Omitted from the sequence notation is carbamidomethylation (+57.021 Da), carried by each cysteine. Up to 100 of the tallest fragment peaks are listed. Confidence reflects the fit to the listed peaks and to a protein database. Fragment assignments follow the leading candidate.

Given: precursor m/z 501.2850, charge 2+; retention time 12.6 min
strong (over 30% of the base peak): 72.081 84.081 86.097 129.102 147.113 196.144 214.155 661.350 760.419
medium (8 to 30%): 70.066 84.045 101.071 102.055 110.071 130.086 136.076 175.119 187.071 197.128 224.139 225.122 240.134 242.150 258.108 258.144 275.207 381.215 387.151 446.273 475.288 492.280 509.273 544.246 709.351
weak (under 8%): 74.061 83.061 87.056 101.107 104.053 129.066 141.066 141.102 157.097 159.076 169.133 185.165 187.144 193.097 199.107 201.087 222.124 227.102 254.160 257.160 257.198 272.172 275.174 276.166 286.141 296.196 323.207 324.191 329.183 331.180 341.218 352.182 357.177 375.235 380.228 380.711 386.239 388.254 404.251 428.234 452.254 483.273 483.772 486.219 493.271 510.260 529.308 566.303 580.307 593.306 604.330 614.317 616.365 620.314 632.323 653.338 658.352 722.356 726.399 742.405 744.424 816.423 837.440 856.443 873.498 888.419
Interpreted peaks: 72.081 (immonium V); 84.045 (immonium E-H2O); 84.081 (immonium K-NH3); 86.097 (immonium L/I); 101.071 (a1); 101.107 (immonium K); 102.055 (immonium E); 129.102 (y1-H2O); 130.086 (y1-NH3); 147.113 (y1); 157.097 (int(VG)); 159.076 (int(GE-CO)); 187.071 (int(GE)); 201.087 (int(EA)); 214.155 (a2); 224.139 (b2-H2O); 225.122 (b2-NH3); 240.134 (int(EK-H2O)); 242.150 (b2); 257.198 (y2-H2O); 258.108 (int(GEA)); 258.144 (int(EK)); 275.207 (y2); 286.141 (int(VGE)); 323.207 (b3-H2O); 324.191 (b3-NH3); 329.183 (int(AEK)); 331.180 (y6++); 341.218 (b3); 357.177 (int(VGEA)); 380.228 (b4-H2O); 380.711 (y7++); 381.215 (b4-NH3); 386.239 (y3-H2O); 387.151 (int(GEAE)); 404.251 (y3); 428.234 (b8++); 475.288 (y4); 492.280 (precursor-H2O++); 509.273 (b5-H2O); 510.260 (b5-NH3); 580.307 (b6-H2O); 604.330 (y5); 661.350 (y6); 709.351 (b7-H2O); 742.405 (y7-H2O); 760.419 (y7); 837.440 (b8-H2O); 873.498 (y8)
Peptide call: QLVGEAEKK (prob. 0.99)
Modified residues: none; Formula: C43H76N12O15; Theoretical neutral mass: 1000.5553 Da; Intensity explained: 75%; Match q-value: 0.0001; Organism: Mytilus edulis

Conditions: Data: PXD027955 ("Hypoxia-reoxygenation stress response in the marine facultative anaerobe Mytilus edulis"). Sample origin: Mytilus edulis. Sample conditions: material: digestive gland mitochondria; extract: phosphoprotein enrichment; treatment: normoxic control. Protein cleavage by trypsin. Instrument for these spectra: Q Exactive.